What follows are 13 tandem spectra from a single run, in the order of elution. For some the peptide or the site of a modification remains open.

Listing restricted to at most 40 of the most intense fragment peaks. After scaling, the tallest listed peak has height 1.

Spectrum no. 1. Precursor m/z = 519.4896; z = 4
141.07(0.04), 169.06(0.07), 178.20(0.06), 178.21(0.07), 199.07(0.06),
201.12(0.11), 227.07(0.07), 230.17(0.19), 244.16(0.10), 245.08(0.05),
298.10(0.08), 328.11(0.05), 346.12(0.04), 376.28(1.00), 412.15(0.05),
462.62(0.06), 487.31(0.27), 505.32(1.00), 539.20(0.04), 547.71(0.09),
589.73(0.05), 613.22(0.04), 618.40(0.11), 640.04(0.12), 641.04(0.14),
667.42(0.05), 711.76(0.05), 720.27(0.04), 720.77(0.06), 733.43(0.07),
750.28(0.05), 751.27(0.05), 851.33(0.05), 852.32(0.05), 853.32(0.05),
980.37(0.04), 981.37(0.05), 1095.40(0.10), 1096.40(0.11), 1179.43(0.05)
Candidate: QGEDNSHTQDTEDLEK(+229.16)
Match confidence: probable, 90%
Other candidates: none close
Formula: C80[13C]4H132N23[15N]O37; Precursor mass error: +0.2 ppm; Intensity explained: 80%; From protein: Protein LYRIC (Mtdh, Q80WJ7); Location: 449-464
Annotation:
376.28 → y(1)+
505.32 → y(2)+
618.40 → y(3)+
733.43 → y(4)+
487.31 → y(2)-H2O+
244.16 → y(2)-H2O++
169.06 → b(2)-NH3+
298.10 → b(3)-NH3+
412.15 → b(4)-H2O+
613.22 → b(6)-H2O+
750.28 → b(7)-H2O+
751.27 → b(7)-NH3+
851.33 → b(8)-H2O+
852.32 → b(8)-NH3+
980.37 → b(9)-NH3+
1095.40 → b(10)-NH3+
547.71 → b(10)-H2O++
720.27 → b(13)-H2O++
720.77 → b(13)-NH3++
227.07 → internal ED-H2O
245.08 → internal ED
328.11 → internal DTE-H2O
346.12 → internal DTE
230.17 → whole tag
853.32 → b(8)-NH3+ isotope
1096.40 → b(10)-NH3+ isotope

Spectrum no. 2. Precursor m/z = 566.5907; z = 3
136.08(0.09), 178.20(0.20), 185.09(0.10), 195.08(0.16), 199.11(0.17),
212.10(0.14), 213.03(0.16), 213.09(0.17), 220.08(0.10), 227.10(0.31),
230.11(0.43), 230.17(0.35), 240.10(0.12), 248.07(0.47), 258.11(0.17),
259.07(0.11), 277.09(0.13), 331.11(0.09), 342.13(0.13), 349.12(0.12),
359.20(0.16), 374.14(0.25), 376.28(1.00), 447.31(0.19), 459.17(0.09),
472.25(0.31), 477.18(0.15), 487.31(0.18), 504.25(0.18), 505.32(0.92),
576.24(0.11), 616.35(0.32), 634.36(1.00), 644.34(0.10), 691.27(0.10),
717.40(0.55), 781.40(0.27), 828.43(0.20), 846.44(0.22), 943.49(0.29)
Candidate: SC(+57.02)TQVDPEM(+15.99)EEK(+229.16)
Match confidence: secure, 98%
Other candidates: none close
Formula: C65[13C]4H113N16[15N]O28S2; Precursor mass error: +0.9 ppm; Intensity explained: 85%; From protein: Fibronectin type-III domain-containing protein 3A (Fndc3a, Q8BX90); Location: 244-255
Annotation:
376.28 → y(1)+
505.32 → y(2)+
634.36 → y(3)+
781.40 → y(4)+
504.25 → y(6)++
248.07 → b(2)+
349.12 → b(3)+
477.18 → b(4)+
576.24 → b(5)+
691.27 → b(6)+
487.31 → y(2)-H2O+
616.35 → y(3)-H2O+
717.40 → y(4)-CH4SO+
846.44 → y(5)-CH4SO+
943.49 → y(6)-CH4SO+
472.25 → y(6)-CH4SO++
331.11 → b(3)-H2O+
459.17 → b(4)-H2O+
220.08 → a(2)+
185.09 → internal DP-CO
199.11 → internal PE-CO
212.10 → internal TQ-H2O
213.09 → internal DP
227.10 → internal PE
230.11 → internal TQ
259.07 → internal EM(+15.99)-H2O
277.09 → internal EM(+15.99)
342.13 → internal DPE
374.14 → internal PEM(+15.99)
230.17 → whole tag

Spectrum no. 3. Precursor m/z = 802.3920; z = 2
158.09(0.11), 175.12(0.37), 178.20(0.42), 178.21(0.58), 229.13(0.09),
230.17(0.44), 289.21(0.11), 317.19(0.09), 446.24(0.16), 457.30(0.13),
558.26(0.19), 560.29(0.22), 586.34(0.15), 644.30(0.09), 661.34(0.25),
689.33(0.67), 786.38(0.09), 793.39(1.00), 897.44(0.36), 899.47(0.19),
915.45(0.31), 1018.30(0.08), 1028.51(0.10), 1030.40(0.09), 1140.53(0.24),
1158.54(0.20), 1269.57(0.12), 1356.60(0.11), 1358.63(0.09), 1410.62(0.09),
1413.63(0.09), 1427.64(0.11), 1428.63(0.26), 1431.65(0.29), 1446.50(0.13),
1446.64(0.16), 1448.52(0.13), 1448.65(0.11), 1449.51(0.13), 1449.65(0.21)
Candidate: no confident match

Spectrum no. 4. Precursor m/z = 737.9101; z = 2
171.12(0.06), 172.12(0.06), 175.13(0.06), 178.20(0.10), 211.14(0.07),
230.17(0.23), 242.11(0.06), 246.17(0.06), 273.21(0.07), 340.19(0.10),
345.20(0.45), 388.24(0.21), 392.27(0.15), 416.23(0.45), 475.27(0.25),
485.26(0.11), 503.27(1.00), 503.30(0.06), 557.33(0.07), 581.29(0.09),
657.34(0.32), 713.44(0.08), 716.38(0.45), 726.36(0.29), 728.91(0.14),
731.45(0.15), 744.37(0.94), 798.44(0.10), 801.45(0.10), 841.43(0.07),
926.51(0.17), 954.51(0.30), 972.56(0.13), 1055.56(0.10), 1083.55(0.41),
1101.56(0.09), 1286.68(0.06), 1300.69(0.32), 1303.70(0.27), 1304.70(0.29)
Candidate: no peptide assigned

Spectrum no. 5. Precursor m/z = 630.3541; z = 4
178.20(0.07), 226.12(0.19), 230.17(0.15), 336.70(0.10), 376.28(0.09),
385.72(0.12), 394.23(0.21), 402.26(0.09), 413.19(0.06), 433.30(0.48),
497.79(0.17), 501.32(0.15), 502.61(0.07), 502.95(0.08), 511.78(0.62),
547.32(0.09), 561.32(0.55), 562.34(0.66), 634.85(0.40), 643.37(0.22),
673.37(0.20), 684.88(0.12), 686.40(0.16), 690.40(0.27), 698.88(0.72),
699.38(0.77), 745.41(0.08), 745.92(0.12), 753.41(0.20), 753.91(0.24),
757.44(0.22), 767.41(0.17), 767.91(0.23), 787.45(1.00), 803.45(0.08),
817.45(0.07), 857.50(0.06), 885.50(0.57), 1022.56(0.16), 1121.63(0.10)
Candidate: (+229.16)-ATVQGAQHVFQHVVPQEGK(+229.16)
Match confidence: secure, 99%
Other candidates: none close
Formula: C107[13C]8H182N30[15N]2O31; Precursor mass error: +0.6 ppm; Intensity explained: 82%; From protein: Bleomycin hydrolase (Blmh, Q8R016); Location: 44-62
Annotation:
376.28 → y(1)+
433.30 → y(2)+
562.34 → y(3)+
690.40 → y(4)+
787.45 → y(5)+
394.23 → y(5)++
402.26 → b(2)+
501.32 → b(3)+
686.40 → b(5)+
757.44 → b(6)+
885.50 → b(7)+
1022.56 → b(8)+
511.78 → b(8)++
1121.63 → b(9)+
561.32 → b(9)++
634.85 → b(10)++
698.88 → b(11)++
767.41 → b(12)++
336.70 → y(4)-H2O++
385.72 → y(5)-NH3++
857.50 → a(7)+
226.12 → internal PQ
413.19 → internal FQH
230.17 → whole tag
699.38 → b(11)++ isotope
767.91 → b(12)++ isotope

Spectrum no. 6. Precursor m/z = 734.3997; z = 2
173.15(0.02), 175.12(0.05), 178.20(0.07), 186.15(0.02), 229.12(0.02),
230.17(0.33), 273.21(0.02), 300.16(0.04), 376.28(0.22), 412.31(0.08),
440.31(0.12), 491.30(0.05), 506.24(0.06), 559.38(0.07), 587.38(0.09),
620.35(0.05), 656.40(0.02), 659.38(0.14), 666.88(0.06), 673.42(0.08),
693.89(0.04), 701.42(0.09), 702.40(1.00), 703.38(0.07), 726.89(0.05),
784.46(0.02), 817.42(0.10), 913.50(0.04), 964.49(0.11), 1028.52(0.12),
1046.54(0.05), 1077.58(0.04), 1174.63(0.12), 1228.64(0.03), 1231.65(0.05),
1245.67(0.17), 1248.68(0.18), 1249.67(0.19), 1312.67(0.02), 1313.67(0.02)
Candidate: (+229.16)-PLFNM(+15.99)EDK(+229.16)
Match confidence: secure, 99%
Other candidates: none close
Formula: C60[13C]8H108N12[15N]2O19S; Precursor mass error: +0.2 ppm; Intensity explained: 66%; From protein: Bleomycin hydrolase (Blmh, Q8R016); Location: 260-267
Annotation:
376.28 → y(1)+
491.30 → y(2)+
620.35 → y(3)+
440.31 → b(2)+
587.38 → b(3)+
701.42 → b(4)+
703.38 → y(4)-CH4SO+
817.42 → y(5)-CH4SO+
964.49 → y(6)-CH4SO+
506.24 → y(6)-NH3++
1077.58 → y(7)-CH4SO+
784.46 → b(5)-CH4SO+
913.50 → b(6)-CH4SO+
1028.52 → b(7)-CH4SO+
412.31 → a(2)+
559.38 → a(3)+
673.42 → a(4)+
702.40 → p-CH4SO++
230.17 → whole tag

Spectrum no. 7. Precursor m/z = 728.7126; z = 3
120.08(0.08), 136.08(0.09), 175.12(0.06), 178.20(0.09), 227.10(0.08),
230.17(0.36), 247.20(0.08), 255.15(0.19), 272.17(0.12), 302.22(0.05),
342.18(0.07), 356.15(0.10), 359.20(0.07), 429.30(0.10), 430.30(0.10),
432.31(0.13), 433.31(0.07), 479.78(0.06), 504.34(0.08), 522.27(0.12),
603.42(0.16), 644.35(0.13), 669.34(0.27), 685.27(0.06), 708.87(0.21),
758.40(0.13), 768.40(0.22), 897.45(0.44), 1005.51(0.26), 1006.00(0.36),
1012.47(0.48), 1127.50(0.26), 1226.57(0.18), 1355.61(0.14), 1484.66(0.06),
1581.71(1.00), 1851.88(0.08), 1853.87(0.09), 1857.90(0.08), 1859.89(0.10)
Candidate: (+229.16)-K(+229.16)P(+15.99)EEVDDEVFYSPR
Match confidence: probable, 90%
Other candidates: none close
Formula: C92[13C]8H152N20[15N]2O32; Precursor mass error: +0.3 ppm; Intensity explained: 64%; From protein: Ornithine transcarbamylase, mitochondrial (Otc, P11725); Location: 307-320
Annotation:
175.12 → y(1)+
272.17 → y(2)+
359.20 → y(3)+
522.27 → y(4)+
669.34 → y(5)+
768.40 → y(6)+
897.45 → y(7)+
1012.47 → y(8)+
1127.50 → y(9)+
1226.57 → y(10)+
1355.61 → y(11)+
1484.66 → y(12)+
479.78 → b(4)++
644.35 → b(7)++
708.87 → b(8)++
758.40 → b(9)++
1005.51 → b(13)++
255.15 → y(2)-NH3+
342.18 → y(3)-NH3+
120.08 → imm. F
136.08 → imm. Y
230.17 → whole tag
1006.00 → b(13)++ isotope

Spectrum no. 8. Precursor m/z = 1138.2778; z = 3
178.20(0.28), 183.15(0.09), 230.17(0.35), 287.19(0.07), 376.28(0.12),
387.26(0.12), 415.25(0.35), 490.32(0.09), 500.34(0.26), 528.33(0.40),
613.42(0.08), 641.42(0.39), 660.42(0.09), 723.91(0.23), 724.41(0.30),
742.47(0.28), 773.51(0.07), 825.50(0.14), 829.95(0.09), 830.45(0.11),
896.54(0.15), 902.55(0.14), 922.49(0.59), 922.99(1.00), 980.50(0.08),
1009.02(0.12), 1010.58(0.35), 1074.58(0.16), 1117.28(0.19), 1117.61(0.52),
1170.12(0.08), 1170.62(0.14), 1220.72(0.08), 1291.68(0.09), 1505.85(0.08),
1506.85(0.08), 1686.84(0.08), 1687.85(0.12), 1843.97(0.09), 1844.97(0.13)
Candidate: (+229.16)-GQILTM(+15.99)ANPIIGN(+0.98)GGAPDTTARDELGLNK(+229.16)
Match confidence: secure, 98%
Other candidates: none close
Formula: C140[13C]8H248N38[15N]2O49S; Precursor mass error: +1.2 ppm; Intensity explained: 81%; From protein: Carbamoyl-phosphate synthase [ammonia], mitochondrial (Cps1, Q8C196); Location: 91-119
Annotation:
376.28 → y(1)+
490.32 → y(2)+
660.42 → y(4)+
773.51 → y(5)+
387.26 → y(5)++
902.55 → y(6)+
723.91 → y(11)++
829.95 → y(13)++
1843.97 → y(16)+
922.49 → y(16)++
1170.12 → y(21)++
287.19 → b(1)+
415.25 → b(2)+
528.33 → b(3)+
641.42 → b(4)+
742.47 → b(5)+
1074.58 → b(8)+
825.50 → b(6)-CH4SO+
896.54 → b(7)-CH4SO+
1010.58 → b(8)-CH4SO+
1220.72 → b(10)-CH4SO+
1505.85 → b(13)-CH4SO+
500.34 → a(3)+
613.42 → a(4)+
230.17 → whole tag
724.41 → y(11)++ isotope
830.45 → y(13)++ isotope
922.99 → y(16)++ isotope
1170.62 → y(21)++ isotope
1506.85 → b(13)-CH4SO+ isotope
1844.97 → y(16)+ isotope

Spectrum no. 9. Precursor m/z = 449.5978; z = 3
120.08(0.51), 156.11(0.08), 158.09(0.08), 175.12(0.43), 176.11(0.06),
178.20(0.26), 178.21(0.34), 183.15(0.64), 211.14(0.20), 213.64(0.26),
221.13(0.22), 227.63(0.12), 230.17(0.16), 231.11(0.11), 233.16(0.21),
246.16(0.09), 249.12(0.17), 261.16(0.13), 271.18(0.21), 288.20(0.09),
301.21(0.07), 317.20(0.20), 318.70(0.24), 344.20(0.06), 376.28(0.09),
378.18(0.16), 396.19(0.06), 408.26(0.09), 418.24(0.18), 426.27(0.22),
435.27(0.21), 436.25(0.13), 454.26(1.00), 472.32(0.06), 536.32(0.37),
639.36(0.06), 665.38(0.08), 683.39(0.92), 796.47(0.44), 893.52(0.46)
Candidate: (+229.16)-AH(+15.99)PLFTFLR
Match confidence: favoured, 70%
Other candidates: none close
Annotation:
175.12 → y(1)+
288.20 → y(2)+
435.27 → y(3)+
536.32 → y(4)+
683.39 → y(5)+
796.47 → y(6)+
893.52 → y(7)+
301.21 → b(1)+
454.26 → b(2)+
227.63 → b(2)++
158.09 → y(1)-NH3+
271.18 → y(2)-NH3+
418.24 → y(3)-NH3+
665.38 → y(5)-H2O+
436.25 → b(2)-H2O+
426.27 → a(2)+
183.15 → internal PL-CO
211.14 → internal PL
221.13 → internal FT-CO
231.11 → internal FT-H2O
233.16 → internal LF-CO
249.12 → internal FT
261.16 → internal LF
378.18 → internal FTF-H2O
396.19 → internal FTF
120.08 → imm. F
230.17 → whole tag

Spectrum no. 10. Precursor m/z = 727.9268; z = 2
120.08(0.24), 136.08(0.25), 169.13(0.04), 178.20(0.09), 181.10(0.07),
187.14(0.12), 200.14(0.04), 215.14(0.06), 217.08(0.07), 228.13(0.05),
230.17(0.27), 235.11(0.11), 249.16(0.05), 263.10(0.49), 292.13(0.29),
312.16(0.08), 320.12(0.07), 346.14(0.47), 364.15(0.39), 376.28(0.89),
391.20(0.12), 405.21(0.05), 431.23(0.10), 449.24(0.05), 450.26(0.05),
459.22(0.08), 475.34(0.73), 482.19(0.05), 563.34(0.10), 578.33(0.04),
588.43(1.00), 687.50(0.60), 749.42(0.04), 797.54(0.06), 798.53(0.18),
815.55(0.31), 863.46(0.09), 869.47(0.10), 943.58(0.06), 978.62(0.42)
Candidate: FDTIYQVLVK(+229.16)
Match confidence: secure, 99%
Other candidates: none close
Formula: C67[13C]4H112N13[15N]O18; Precursor mass error: +0.5 ppm; Intensity explained: 86%; From protein: E3 ubiquitin/ISG15 ligase TRIM25 (Trim25, Q61510); Location: 273-282
Annotation:
376.28 → y(1)+
475.34 → y(2)+
588.43 → y(3)+
687.50 → y(4)+
815.55 → y(5)+
978.62 → y(6)+
263.10 → b(2)+
364.15 → b(3)+
798.53 → y(5)-NH3+
346.14 → b(3)-H2O+
459.22 → b(4)-H2O+
235.11 → a(2)+
187.14 → internal TI-CO
200.14 → internal QV-CO
215.14 → internal TI
217.08 → internal DT
228.13 → internal QV
292.13 → internal YQ
391.20 → internal YQV
405.21 → internal IYQ
120.08 → imm. F
136.08 → imm. Y
230.17 → whole tag

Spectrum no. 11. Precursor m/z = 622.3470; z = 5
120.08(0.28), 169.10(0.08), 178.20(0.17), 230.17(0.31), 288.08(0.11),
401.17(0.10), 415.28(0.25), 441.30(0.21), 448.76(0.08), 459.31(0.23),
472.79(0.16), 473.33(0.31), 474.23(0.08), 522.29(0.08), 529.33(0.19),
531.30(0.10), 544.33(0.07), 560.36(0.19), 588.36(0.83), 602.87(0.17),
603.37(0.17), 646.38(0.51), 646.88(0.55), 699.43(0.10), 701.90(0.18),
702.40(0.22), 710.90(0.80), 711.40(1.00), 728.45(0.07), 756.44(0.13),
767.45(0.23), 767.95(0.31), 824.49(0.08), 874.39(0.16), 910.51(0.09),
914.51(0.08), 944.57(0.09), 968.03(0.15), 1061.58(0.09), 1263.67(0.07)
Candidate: K(+229.16)TEPATGFIDGDLIESFLDISRPK(+229.16)
Match confidence: secure, 98%
Other candidates: none close
Formula: C135[13C]8H229N31[15N]2O43; Precursor mass error: +1.0 ppm; Intensity explained: 91%; From protein: DNA damage-binding protein 1 (Ddb1, Q3U1J4); Location: 1081-1104
Annotation:
473.33 → y(2)+
415.28 → y(5)++
944.57 → y(6)+
472.79 → y(6)++
529.33 → y(7)++
602.87 → y(8)++
646.38 → y(9)++
710.90 → y(10)++
767.45 → y(11)++
459.31 → b(2)+
588.36 → b(3)+
756.44 → b(5)+
914.51 → b(7)+
1061.58 → b(8)+
531.30 → b(8)++
699.43 → y(4)-NH3+
701.90 → y(10)-H2O++
441.30 → b(2)-H2O+
448.76 → b(7)-H2O++
522.29 → b(8)-H2O++
560.36 → a(3)+
728.45 → a(5)+
169.10 → internal PA
288.08 → internal DGD
401.17 → internal IDGD
474.23 → internal PATGF
120.08 → imm. F
230.17 → whole tag
603.37 → y(8)++ isotope
646.88 → y(9)++ isotope
702.40 → y(10)-H2O++ isotope
711.40 → y(10)++ isotope
767.95 → y(11)++ isotope

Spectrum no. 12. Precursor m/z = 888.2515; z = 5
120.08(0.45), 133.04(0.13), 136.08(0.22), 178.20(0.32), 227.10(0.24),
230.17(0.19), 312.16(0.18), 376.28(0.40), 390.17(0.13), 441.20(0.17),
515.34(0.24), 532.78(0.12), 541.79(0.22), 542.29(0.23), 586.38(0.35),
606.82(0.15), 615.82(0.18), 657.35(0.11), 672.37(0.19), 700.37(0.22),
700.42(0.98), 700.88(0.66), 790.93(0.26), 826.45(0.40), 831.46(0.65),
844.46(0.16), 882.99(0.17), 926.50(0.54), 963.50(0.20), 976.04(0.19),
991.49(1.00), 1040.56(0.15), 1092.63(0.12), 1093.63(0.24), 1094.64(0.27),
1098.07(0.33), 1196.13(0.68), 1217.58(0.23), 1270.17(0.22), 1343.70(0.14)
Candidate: (+229.16)-ATIANMC(+57.02)PEYGATAAFFPVDEVSIAYLLQTGREEDK(+229.16) selected as M+1
Match confidence: probable, 90%
Other candidates: none close
Formula: C192[13C]8H309N45[15N]2O62S2; Intensity explained: 76%; From protein: Cytoplasmic aconitate hydratase (Aco1, P28271); Location: 294-329
Annotation:
376.28 → y(1)+
790.93 → y(11)++
826.45 → y(12)++
882.99 → y(13)++
926.50 → y(14)++
976.04 → y(15)++
1040.56 → y(16)++
1098.07 → y(17)++
1196.13 → y(19)++
515.34 → b(3)+
586.38 → b(4)+
700.42 → b(5)+
831.46 → b(6)+
991.49 → b(7)+
1217.58 → b(9)+
700.88 → y(10)-NH3++
963.50 → a(7)+
227.10 → internal PE
312.16 → internal PVD
390.17 → internal PEY
441.20 → internal PVDE
120.08 → imm. F
133.04 → imm. C(cam)
136.08 → imm. Y
230.17 → whole tag

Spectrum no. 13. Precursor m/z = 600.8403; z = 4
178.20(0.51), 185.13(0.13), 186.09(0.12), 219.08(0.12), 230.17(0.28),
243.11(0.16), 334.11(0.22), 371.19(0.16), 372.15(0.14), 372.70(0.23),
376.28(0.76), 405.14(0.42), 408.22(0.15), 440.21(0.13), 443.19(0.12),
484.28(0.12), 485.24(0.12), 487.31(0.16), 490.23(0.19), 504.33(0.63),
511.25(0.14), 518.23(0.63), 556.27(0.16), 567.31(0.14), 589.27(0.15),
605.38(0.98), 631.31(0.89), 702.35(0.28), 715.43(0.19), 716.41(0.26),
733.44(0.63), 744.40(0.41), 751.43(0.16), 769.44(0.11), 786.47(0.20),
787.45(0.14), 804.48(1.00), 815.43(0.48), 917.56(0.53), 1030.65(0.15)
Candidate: M(+15.99)ADAIILAIAGGQELLAQTQK(+229.16)
Match confidence: secure, 99%
Other candidates: none close
Formula: C102[13C]4H183N26[15N]O33S; Precursor mass error: +1.0 ppm; Intensity explained: 83%; From protein: Protein transport protein Sec31A (Sec31a, Q3UPL0); Location: 594-614
Annotation:
376.28 → y(1)+
504.33 → y(2)+
605.38 → y(3)+
733.44 → y(4)+
804.48 → y(5)+
917.56 → y(6)+
1030.65 → y(7)+
219.08 → b(2)+
334.11 → b(3)+
405.14 → b(4)+
518.23 → b(5)+
631.31 → b(6)+
744.40 → b(7)+
815.43 → b(8)+
487.31 → y(2)-NH3+
715.43 → y(4)-H2O+
716.41 → y(4)-NH3+
786.47 → y(5)-H2O+
787.45 → y(5)-NH3+
567.31 → b(6)-CH4SO+
751.43 → b(8)-CH4SO+
490.23 → a(5)+
185.13 → internal AI
186.09 → internal GQ
243.11 → internal GGQ
371.19 → internal QEL
372.15 → internal GGQE
484.28 → internal QELL
230.17 → whole tag

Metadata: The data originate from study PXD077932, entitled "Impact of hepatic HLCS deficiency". Species: Mus musculus. Experimental condition: run type: fraction series; material: liver; genotype: Hlcs floxed; time: 24 h fasted; tmt mix: eGFP-injected control and iCre-injected Hlcs liver knockout; fraction: 8. The sample was digested using trypsin. Mass spectrometer: Orbitrap Fusion Lumos. Fragmentation method: HCD.